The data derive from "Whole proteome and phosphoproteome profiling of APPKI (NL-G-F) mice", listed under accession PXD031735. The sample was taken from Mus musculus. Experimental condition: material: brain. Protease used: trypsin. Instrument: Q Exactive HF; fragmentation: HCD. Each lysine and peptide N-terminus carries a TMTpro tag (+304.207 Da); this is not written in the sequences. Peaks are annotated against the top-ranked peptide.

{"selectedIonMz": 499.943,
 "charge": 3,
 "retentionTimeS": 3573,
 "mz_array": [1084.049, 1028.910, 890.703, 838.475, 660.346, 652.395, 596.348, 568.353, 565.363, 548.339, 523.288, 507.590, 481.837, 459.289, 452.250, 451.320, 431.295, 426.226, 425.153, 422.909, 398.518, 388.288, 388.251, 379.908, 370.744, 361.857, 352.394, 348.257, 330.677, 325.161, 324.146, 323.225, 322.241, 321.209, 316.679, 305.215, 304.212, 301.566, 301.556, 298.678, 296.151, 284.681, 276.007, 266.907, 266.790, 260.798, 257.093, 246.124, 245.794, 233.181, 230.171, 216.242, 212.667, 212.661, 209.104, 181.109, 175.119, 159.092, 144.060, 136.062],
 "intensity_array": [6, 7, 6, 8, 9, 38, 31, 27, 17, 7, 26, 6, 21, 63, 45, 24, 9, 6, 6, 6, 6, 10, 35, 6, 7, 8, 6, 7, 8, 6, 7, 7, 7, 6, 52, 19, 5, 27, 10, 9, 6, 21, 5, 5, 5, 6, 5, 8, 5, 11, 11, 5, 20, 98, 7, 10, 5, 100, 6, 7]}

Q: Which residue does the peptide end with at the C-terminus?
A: Lysine, symbol K.

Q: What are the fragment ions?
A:
159.092 imm. W
305.215 tag ion
330.677 b3²⁺
451.320 y1
452.250 b1
459.289 b2-CH4SO
523.288 b2
548.339 y2-NH3
565.363 y2
596.348 b3-CH4SO
652.395 y3
660.346 b3
838.475 y4

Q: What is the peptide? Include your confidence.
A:
- M[Oxidation]AHWSNK (confidence 99%)

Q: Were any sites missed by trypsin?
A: No.